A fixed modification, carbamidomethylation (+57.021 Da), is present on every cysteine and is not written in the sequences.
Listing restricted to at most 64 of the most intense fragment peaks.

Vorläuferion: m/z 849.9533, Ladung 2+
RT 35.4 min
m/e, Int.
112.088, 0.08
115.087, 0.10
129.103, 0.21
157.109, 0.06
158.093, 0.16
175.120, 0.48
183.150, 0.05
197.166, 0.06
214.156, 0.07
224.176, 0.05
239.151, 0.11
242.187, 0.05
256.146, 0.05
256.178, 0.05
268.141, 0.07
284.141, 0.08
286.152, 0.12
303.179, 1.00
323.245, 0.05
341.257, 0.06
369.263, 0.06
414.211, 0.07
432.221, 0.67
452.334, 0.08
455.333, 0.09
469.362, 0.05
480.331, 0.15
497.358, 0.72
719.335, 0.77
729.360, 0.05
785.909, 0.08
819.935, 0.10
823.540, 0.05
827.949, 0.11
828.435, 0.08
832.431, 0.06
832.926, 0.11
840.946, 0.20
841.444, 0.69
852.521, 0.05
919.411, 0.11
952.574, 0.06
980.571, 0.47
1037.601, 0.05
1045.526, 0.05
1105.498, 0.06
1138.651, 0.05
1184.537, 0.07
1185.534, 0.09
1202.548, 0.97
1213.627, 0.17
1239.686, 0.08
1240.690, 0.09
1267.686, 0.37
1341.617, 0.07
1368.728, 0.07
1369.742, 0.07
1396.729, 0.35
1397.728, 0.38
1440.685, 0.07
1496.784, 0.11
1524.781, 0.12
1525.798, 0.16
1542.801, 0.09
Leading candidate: KIVRPWAEGTEEGAR
P(correct): 0.99
Modifications: none
Monoisotopic mass: 1697.8849 Da
Share of listed intensity explained: 83%
From protein: Protein OS-9 (OS9, Q13438)
Position in protein: 594-608
Observed mass: 1697.892 Da
Residues the ladder does not order: A7-E8, G13-A14
Labelled peaks: 112.088 is Imm-R-NH3, 157.109 is y1-H2O+, 158.093 is y1-NH3+, 175.120 is y1+, 224.176 is b2-H2O+, 242.187 is b2+, 256.146 is int PW-CO, 256.178 is int VR, 284.141 is int PW, 286.152 is y3-NH3+, 303.179 is y3+, 323.245 is b3-H2O+, 341.257 is b3+, 369.263 is int IVR, 414.211 is y4-H2O+, 432.221 is y4+, 469.362 is a4+, 480.331 is b4-NH3+, 497.358 is b4+, 719.335 is y7+, 729.360 is y13++, 785.909 is y14++, 840.946 is parent-H2O++, 841.444 is parent-NH3++, 919.411 is y9+, 952.574 is a8+, 980.571 is b8+, 1037.601 is b9+, 1105.498 is y10+, 1138.651 is b10+, 1184.537 is y11-H2O+, 1185.534 is y11-H2O+ isotope, 1202.548 is y11+, 1239.686 is a11+, 1240.690 is a11+ isotope, 1267.686 is b11+, 1341.617 is y12-NH3+, 1368.728 is a12+, 1369.742 is a12+ isotope, 1396.729 is b12+, 1397.728 is b12+ isotope, 1440.685 is y13-NH3+, 1496.784 is a14+, 1524.781 is b14+

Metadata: Source organism: Homo sapiens. Dissociation method: HCD.